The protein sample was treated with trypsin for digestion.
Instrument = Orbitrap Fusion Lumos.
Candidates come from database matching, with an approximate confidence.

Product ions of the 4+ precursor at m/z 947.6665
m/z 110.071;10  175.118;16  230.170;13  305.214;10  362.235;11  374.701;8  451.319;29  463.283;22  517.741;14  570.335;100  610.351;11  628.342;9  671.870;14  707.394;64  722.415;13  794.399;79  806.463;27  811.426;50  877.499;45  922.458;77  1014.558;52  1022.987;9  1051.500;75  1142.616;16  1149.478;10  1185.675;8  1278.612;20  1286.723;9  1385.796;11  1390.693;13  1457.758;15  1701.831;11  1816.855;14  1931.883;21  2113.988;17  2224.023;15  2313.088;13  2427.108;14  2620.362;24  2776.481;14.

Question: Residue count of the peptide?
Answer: 30 residues long.

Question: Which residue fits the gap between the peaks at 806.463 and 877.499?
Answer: The interval measures 71.036 and matches alanine (A), residue mass 71.037.

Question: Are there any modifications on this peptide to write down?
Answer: Yes, a TMTpro tag on the N-terminus, phosphorylation on S4 and phosphorylation on S12.

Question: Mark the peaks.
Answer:
175.12	y1
570.34	y5
707.39	y6
806.46	y7
877.50	y8
1014.56	y9
1142.62	y10
671.87	y12^2
1457.76	y13
1701.83	y15
1816.86	y16
1931.88	y17
1022.99	y18^2
362.24	b1
463.28	b2
610.35	b3
1149.48	b7
2113.99	y19-H3PO4
2313.09	y21-H3PO4
794.40	b5-H3PO4
922.46	b6-H3PO4
1051.50	b7-H3PO4
110.07	H immonium
305.21	cleaved tag

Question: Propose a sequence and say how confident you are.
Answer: [+304.2071]-GTFS[+79.9663]DQELDAQS[+79.9663]LDDEDDSLQHAVHPALNR [0.99]

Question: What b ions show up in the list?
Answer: b1, b2, b3 and b7.

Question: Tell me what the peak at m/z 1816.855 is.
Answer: m/z 1816.855 is identified as y16, representing the last 16 residues (DEDDSLQHAVHPALNR), charge 1+.